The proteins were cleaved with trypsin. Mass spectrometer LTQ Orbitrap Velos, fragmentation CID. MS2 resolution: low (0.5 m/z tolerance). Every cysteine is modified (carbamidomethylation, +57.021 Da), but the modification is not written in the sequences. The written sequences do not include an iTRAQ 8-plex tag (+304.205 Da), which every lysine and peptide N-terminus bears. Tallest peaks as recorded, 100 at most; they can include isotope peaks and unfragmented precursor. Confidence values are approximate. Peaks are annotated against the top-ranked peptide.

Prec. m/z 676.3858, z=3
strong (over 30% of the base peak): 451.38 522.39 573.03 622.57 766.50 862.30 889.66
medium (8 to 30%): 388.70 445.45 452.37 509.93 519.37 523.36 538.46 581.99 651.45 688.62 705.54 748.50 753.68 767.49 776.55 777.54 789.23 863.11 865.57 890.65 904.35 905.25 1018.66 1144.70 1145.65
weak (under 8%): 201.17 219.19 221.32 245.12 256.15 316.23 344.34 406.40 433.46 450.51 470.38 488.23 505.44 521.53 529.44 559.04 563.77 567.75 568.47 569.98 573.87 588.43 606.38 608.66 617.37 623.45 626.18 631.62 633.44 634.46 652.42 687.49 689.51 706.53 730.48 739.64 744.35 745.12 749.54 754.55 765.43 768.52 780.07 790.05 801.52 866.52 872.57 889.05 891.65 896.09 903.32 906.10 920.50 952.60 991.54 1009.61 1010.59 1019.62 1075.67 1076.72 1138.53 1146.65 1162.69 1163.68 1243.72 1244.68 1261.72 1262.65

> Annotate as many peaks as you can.
406.40 [b1] | 445.45 [b6^2] | 451.38 [y1] | 452.37 [y1 isotope] | 509.93 [b7^2] | 519.37 [b2] | 522.39 [y2] | 523.36 [y2 isotope] | 538.46 [b8^2] | 569.98 [y8^2] | 573.03 [b9-18^2] | 581.99 [b9^2] | 588.43 [b3-18] | 606.38 [b3] | 622.57 [b10-18^2] | 633.44 [y3-18] | 651.45 [y3] | 652.42 [y3 isotope] | 687.49 [b4-18] | 705.54 [b4] | 706.53 [b4 isotope] | 748.50 [y4-18 or a5] | 753.68 [b12^2] | 766.50 [y4] | 767.49 [y4 isotope] | 776.55 [b5] | 777.54 [b5 isotope] | 789.23 [b13^2] | 865.57 [y5] | 866.52 [y5 isotope] | 889.66 [b6] | 890.65 [b6 isotope] | 952.60 [y6] | 1009.61 [y7] | 1010.59 [y7 isotope] | 1018.66 [b7] | 1019.62 [b7 isotope] | 1075.67 [b8] | 1076.72 [b8 isotope] | 1144.70 [b9-18] | 1145.65 [b9-18 isotope] | 1162.69 [b9] | 1163.68 [b9 isotope] | 1261.72 [b10] | 1262.65 [b10 isotope]

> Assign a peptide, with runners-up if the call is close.
TLSVAIEGSVDEAK, 99%

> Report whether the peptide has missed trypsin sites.
Missed cleavages: none.

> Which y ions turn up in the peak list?
y1, y2, y3, y4, y5, y6, y7 and y8.

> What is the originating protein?
THO complex subunit 5 homolog (Thoc5, Q68FX7, Rattus norvegicus), residues 285 to 298.